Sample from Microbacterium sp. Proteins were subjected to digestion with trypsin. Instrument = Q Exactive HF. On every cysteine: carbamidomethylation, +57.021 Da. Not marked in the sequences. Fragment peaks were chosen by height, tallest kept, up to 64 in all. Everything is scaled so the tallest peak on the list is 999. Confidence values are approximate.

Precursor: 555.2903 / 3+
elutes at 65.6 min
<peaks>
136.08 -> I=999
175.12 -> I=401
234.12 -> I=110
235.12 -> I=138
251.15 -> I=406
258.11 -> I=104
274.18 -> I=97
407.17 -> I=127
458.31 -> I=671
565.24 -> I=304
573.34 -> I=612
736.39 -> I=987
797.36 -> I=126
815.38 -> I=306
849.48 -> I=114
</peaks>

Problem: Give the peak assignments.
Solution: 175.12 = y1 +R, 274.18 = y2 +V, 458.31 = y4 +AL, 573.34 = y5 +D, 736.39 = y6 +Y, 849.48 = y7 +I, 251.15 = b2 +LH, 815.38 = b8, 797.36 = b8-18, 235.12 = int(HP), 407.17 = int(PHGD), 565.24 = int(PHGDSA), 136.08 = immonium Y

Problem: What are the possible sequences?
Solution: LHPHGDSAIYDALVR (very high)

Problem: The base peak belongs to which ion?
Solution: The signal at m/z 136.08 is annotated immonium Y: the immonium ion of tyrosine.

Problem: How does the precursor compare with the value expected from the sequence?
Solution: The deviation from the calculated m/z of 555.2899 is +0.8 ppm.